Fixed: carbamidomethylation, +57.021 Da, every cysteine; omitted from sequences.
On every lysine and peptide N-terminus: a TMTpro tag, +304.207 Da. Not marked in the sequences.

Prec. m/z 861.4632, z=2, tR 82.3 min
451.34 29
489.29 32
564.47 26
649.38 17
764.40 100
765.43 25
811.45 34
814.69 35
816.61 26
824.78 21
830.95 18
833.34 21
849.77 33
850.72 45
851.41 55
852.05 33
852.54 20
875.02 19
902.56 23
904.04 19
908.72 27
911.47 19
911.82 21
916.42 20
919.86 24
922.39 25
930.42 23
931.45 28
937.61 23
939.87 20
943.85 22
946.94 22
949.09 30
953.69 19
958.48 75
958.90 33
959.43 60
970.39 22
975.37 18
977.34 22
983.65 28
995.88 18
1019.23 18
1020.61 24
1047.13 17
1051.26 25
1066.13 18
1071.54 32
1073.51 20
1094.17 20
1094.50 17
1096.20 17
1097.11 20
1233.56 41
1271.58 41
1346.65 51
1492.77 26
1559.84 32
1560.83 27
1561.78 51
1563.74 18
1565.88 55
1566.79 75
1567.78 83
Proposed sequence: ALCDFCSLK
Confidence: very strong, 99%
Bonds covered: 8 of 8 | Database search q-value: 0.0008 | Organism: Macaca mulatta | Precursor neutral mass: 1720.912 Da
Peak labels: 451.34 y1, 489.29 b2, 564.47 y2, 649.38 b3, 764.40 b4, 765.43 b4 isotope, 811.45 y4, 911.47 b5, 958.48 y5, 1071.54 b6, 1073.51 y6, 1233.56 y7, 1271.58 b8, 1346.65 y8

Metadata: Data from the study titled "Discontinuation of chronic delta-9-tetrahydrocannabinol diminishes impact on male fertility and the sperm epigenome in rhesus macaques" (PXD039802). Source organism: Macaca mulatta. Recorded for this sample: run type: fraction series; material: seminal fluid; mixed conditions: pre-THC, moderate THC, heavy THC and post-discontinuation samples plus pooled reference. Cleavage enzyme: trypsin. The spectra were recorded on Orbitrap Fusion. Fragment masses are of low resolution, good to about 0.5 m/z.